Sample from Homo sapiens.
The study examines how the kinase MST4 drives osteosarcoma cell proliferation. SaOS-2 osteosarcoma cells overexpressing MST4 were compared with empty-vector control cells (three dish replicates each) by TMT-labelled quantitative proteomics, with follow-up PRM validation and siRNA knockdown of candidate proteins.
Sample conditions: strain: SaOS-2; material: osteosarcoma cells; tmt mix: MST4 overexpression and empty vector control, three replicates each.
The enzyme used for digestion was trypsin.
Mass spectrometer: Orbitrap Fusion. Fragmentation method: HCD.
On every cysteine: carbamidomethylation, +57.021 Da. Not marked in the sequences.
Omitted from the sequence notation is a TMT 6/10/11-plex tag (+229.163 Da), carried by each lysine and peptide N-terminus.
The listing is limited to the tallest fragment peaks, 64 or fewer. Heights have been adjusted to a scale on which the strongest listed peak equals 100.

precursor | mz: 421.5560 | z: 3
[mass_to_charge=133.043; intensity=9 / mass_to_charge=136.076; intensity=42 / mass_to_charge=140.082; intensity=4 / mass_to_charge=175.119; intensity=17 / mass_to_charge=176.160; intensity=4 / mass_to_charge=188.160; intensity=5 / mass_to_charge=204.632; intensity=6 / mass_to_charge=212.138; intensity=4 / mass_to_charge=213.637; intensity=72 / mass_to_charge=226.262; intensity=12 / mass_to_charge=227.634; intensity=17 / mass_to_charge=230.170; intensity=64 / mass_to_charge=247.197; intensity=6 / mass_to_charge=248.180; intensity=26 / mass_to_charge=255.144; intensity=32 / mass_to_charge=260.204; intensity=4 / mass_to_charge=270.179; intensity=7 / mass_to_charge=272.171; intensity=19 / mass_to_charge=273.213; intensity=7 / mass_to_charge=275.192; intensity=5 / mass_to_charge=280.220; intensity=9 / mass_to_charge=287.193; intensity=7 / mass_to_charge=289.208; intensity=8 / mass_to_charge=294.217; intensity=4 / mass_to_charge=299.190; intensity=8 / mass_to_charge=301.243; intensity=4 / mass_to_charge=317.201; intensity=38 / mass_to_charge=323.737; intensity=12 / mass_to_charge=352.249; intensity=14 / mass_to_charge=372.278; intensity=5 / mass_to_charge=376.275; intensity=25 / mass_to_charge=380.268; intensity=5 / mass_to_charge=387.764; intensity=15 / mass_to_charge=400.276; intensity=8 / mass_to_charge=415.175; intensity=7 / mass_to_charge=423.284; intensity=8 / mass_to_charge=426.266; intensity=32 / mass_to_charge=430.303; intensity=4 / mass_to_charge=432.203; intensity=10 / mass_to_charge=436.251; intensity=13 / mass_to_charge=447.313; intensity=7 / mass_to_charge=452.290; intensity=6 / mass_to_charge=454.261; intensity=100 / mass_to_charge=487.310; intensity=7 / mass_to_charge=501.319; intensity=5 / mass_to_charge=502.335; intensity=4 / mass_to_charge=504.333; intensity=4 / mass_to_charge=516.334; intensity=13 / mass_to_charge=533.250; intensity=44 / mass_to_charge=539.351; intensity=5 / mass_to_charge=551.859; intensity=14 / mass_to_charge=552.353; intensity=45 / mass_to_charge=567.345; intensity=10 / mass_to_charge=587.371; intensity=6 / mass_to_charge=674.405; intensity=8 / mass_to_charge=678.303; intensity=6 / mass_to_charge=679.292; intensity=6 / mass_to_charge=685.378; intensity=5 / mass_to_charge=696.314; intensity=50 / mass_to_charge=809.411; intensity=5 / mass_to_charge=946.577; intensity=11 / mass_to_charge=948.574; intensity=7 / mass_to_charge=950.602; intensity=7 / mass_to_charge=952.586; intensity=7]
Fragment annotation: 133.043 (imm C(cam)) | 136.076 (imm Y) | 175.119 (y1+) | 227.634 (b2++) | 230.170 (cleaved tag) | 255.144 (y2-NH3+) | 272.171 (y2+) | 289.208 (a1+) | 317.201 (b1+) | 415.175 (y3-NH3+) | 426.266 (a2+) | 432.203 (y3+) | 436.251 (b2-H2O+) | 454.261 (b2+) | 533.250 (y4+) | 539.351 (a3+) | 567.345 (b3+) | 678.303 (y5-H2O+) | 679.292 (y5-NH3+) | 696.314 (y5+)
Peptide call: SHIYTCPR
Estimated confidence: very strong
Modifications: only the fixed ones | Molecular formula: C52[13C]4H88N15[15N]O15S | Calculated mass: 1261.6440 Da | Bonds covered: 7 of 7 | Neutral mass: 1261.646 Da | Order not fixed by the main ion series: none